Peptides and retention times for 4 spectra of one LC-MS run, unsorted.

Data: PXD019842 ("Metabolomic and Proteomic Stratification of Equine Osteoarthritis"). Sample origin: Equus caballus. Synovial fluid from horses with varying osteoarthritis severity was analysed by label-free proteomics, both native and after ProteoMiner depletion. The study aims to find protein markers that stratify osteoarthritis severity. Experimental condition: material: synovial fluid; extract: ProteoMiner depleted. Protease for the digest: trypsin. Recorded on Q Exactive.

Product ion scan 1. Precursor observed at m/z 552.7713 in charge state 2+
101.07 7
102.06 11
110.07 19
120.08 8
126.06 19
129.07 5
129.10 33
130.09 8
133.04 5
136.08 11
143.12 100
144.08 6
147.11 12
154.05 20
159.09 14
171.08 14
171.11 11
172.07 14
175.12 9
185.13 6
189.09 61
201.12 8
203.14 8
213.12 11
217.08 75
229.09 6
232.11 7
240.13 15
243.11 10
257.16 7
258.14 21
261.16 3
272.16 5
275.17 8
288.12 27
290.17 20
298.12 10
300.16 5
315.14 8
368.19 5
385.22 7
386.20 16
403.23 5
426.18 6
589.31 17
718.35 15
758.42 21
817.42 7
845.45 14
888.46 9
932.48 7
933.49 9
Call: SEAVEWQQK - 0.99
Ion assignments:
ion	m/z
y1	147.11
y2	275.17
y3	403.23
y4	589.31
y5	718.35
y6	817.42
y7	888.46
b2	217.08
b3	288.12
y1-H2O	129.10
y1-NH3	130.09
y2-H2O	257.16
y2-NH3	258.14
y3-H2O	385.22
y3-NH3	386.20
a2	189.09
EAV internal	300.16
immonium Q	101.07
immonium E	102.06
immonium W	159.09
RT (min): 30.5

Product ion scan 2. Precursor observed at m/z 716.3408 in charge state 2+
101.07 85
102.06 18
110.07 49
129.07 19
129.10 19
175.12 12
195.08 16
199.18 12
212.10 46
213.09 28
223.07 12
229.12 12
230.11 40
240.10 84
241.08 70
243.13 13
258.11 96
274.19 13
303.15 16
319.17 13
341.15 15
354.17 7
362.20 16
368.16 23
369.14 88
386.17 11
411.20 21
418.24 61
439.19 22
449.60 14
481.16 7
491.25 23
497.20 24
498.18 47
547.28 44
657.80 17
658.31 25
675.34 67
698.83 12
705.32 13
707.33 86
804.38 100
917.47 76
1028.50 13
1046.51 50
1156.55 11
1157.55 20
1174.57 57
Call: QEQELEQEGSRV - 0.99
Ion assignments:
ion	m/z
y2	274.19
y4	418.24
y5	547.28
y6	675.34
y7	804.38
y8	917.47
y9	1046.51
y10	1174.57
b2	258.11
b3	386.17
b11(2+)	657.80
y9-H2O	1028.50
y10-H2O	1156.55
y10-NH3	1157.55
b2-H2O	240.10
b2-NH3	241.08
b3-H2O	368.16
b3-NH3	369.14
b4-H2O	497.20
b4-NH3	498.18
a1	101.07
a2	230.11
precursor-H2O(2+)	707.33
EL internal	243.13
immonium E	102.06
b11(2+)+i	658.31
RT (min): 30.6

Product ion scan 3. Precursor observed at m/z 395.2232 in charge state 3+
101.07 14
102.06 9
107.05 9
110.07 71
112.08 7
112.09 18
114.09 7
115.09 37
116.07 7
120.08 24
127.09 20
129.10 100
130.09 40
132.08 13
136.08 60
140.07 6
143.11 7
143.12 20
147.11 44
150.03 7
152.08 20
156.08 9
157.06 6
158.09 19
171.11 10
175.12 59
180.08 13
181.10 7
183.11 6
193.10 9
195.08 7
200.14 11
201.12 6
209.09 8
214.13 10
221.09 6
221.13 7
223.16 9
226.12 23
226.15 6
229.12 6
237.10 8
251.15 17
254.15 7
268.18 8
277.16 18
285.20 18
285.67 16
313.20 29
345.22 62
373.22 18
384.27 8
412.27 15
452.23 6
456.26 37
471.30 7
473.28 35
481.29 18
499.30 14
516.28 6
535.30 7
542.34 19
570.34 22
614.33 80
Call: (+57.02)-RVVSDPQGIR - 0.85
Ion assignments:
ion	m/z
y1	175.12
y3	345.22
y4	473.28
y5	570.34
y5(2+)	285.67
b1	214.13
b2	313.20
b3	412.27
b4	499.30
b5	614.33
y1-NH3	158.09
y4-NH3	456.26
y5-NH3(2+)	277.16
b4-H2O	481.29
a2	285.20
a3	384.27
a4	471.30
immonium Q	101.07
immonium R-NH3	112.09
RT (min): 27.9

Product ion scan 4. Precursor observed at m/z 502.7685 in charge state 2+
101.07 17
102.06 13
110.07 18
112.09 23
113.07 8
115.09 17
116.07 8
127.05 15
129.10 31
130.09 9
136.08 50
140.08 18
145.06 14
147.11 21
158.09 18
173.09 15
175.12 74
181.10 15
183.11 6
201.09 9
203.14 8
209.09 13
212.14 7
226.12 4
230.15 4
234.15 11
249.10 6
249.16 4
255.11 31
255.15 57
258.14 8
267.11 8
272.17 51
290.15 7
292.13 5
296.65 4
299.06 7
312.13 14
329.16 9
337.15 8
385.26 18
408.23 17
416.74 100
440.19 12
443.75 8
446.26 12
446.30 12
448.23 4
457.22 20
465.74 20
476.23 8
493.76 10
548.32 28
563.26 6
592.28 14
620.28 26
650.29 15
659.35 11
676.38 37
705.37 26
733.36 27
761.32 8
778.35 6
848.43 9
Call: (+57.02)-DRQYLPR - 0.85
Ion assignments:
ion	m/z
y1	175.12
y2	272.17
y3	385.26
y4	548.32
y5	676.38
y6(2+)	416.74
b2	329.16
b3	457.22
b4	620.28
b5	733.36
y1-NH3	158.09
y2-NH3	255.15
y5-NH3	659.35
y6-NH3(2+)	408.23
b2-NH3	312.13
b3-NH3	440.19
a1	145.06
a4	592.28
a5	705.37
precursor-H2O(2+)	493.76
QY internal	292.13
RQY internal	448.23
immonium Q	101.07
immonium R-NH3	112.09
immonium Y	136.08
RT (min): 29.7